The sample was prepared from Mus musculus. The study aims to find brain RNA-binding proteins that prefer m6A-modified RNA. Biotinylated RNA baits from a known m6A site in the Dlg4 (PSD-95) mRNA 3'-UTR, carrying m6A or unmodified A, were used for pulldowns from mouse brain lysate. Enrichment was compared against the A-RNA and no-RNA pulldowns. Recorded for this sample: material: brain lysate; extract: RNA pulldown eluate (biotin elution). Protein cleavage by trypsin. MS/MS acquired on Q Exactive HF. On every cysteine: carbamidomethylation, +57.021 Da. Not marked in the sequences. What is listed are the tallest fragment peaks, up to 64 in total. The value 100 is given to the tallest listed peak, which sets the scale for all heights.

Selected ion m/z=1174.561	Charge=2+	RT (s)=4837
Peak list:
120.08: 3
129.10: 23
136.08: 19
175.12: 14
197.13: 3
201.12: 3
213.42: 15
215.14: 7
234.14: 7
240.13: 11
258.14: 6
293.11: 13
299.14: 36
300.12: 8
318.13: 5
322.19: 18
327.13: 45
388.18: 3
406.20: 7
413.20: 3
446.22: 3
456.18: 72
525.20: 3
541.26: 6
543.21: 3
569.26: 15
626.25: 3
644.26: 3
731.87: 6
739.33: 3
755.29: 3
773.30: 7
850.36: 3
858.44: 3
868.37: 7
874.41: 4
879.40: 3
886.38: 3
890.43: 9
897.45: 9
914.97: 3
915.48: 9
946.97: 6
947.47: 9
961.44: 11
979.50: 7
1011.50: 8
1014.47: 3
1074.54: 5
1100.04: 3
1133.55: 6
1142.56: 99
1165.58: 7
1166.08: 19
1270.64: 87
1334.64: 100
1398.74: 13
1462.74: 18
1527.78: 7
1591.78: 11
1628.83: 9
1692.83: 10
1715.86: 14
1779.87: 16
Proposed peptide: YYEISTEKPYLSYLM(ox)EFR
Match confidence: 0.99
Explained intensity: 85%
Bond coverage: 11 of 17
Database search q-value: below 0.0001
From protein: Coronin-2B (Coro2b, Q8BH44)
Position in protein: 297-314
Residues whose order the peaks leave open: P9-L11, Y13-E16
Fragment ions: 120.08 immonium F, 136.08 immonium Y, 175.12 y1, 201.12 internal-IS, 240.13 internal-EK-H2O, 258.14 internal-EK, 293.11 internal-YE, 299.14 a2, 300.12 internal-STE-H2O, 318.13 internal-STE, 322.19 y2, 327.13 b2, 406.20 internal-YEI, 446.22 internal-STEK, 456.18 b3, 541.26 a4, 569.26 b4, 731.87 y11++, 739.33 b6-H2O, 858.44 y14-CH4SO++, 868.37 b7-H2O, 874.41 y6, 886.38 b7, 890.43 y14++, 897.45 y7-CH4SO, 914.97 y15-CH4SO++, 946.97 y15++, 947.47 y15++ isotope, 961.44 y7, 979.50 y16-CH4SO++, 1011.50 y16++, 1014.47 b8, 1142.56 p-CH4SO++, 1270.64 y10-CH4SO, 1334.64 y10, 1398.74 y11-CH4SO, 1462.74 y11, 1527.78 y12-CH4SO, 1591.78 y12, 1628.83 y13-CH4SO, 1692.83 y13, 1715.86 y14-CH4SO, 1779.87 y14